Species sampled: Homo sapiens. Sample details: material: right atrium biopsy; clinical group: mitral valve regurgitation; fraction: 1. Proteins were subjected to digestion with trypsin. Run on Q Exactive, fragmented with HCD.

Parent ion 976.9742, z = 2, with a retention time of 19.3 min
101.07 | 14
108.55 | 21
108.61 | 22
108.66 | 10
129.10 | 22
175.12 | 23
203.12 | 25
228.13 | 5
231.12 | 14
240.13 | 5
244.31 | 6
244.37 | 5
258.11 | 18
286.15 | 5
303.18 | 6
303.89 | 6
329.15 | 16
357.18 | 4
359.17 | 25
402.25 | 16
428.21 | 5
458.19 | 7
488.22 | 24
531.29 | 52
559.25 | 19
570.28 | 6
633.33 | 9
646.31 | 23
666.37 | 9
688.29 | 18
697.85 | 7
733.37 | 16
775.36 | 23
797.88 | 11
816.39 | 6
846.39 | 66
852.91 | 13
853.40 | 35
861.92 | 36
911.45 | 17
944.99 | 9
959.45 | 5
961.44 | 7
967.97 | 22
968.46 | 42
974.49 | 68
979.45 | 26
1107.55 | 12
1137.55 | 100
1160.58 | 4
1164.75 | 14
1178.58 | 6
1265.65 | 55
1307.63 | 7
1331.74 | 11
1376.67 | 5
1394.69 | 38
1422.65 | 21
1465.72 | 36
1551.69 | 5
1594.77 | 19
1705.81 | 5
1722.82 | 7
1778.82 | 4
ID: MVQEAEKYKAEDEVQR - 0.99
Modified residues: none
Formula: C82H133N23O30S
Error: +1.5 ppm
Matched intensity: 88%
Bond coverage: 15 of 15
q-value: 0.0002
Protein match: Heat shock 70 kDa protein 1A (HSPA1A, P0DMV8)
Protein positions: 518-533
Species: Homo sapiens
Precursor neutral mass: 1951.934 Da
Marked peaks:
  101.07 imm. Q
  175.12 y1+
  203.12 a2+
  228.13 internal VQ
  231.12 b2+
  258.11 internal QE
  286.15 y2-NH3+
  303.18 y2+
  329.15 internal QEA
  357.18 internal VQE
  359.17 b3+
  402.25 y3+
  428.21 internal VQEA
  458.19 internal QEAE
  488.22 b4+
  531.29 y4+
  559.25 b5+
  633.33 y10++
  646.31 y5+
  688.29 b6+
  697.85 y11++
  733.37 y12++
  775.36 y6+
  797.88 y13++
  816.39 b7+
  846.39 y7+
  852.91 y14-H2O++
  853.40 y14-NH3++
  861.92 y14++
  911.45 y15++
  961.44 b8-H2O+
  967.97 precursor-H2O++
  968.46 precursor-NH3++
  974.49 y8+
  979.45 b8+
  1107.55 b9+
  1137.55 y9+
  1160.58 b10-H2O+
  1178.58 b10+
  1265.65 y10+
  1307.63 b11+
  1376.67 y11-H2O+
  1394.69 y11+
  1422.65 b12+
  1465.72 y12+
  1551.69 b13+
  1594.77 y13+
  1705.81 y14-NH3+
  1722.82 y14+
  1778.82 b15+